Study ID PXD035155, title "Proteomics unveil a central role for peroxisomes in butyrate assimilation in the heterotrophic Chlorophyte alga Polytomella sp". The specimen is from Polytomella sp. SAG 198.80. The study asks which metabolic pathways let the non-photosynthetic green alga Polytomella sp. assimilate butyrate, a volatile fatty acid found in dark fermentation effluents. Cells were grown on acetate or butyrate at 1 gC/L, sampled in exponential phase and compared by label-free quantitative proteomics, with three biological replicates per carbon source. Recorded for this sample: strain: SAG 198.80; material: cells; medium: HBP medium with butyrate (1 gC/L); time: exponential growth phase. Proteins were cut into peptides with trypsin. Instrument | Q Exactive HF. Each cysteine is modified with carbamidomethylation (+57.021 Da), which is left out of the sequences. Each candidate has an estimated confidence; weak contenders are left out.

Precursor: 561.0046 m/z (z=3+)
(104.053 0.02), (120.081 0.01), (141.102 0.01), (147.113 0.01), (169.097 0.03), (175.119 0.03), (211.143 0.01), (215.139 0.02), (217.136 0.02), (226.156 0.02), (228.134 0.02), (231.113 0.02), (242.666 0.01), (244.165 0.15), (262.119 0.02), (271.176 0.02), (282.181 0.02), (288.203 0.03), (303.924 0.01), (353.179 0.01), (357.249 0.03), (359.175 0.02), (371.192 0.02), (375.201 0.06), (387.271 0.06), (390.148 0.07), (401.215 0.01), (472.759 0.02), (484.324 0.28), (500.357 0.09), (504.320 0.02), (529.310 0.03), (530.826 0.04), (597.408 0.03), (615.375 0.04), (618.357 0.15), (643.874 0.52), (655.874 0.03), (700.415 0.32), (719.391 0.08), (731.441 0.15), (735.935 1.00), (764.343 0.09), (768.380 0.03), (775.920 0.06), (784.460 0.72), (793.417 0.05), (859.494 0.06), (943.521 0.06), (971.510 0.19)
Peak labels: y13²⁺ (735.935), y14²⁺ (784.460), y11²⁺ (643.874), y12²⁺ (700.415), y4 (484.324), b9 (971.510), a9 (943.521), y3 (387.271), y1 (175.119), y5 (597.408), int. PA (169.097), y2 (288.203), b3 (282.181), y2-NH3 (271.176), b2 (211.143), y4²⁺ (242.666), int. PA-CO (141.102)
Plausible peptides: {"LPALPELSQLIPVLR + a sodium ion in place of a proton (+21.982 Da) (site open)": 0.90}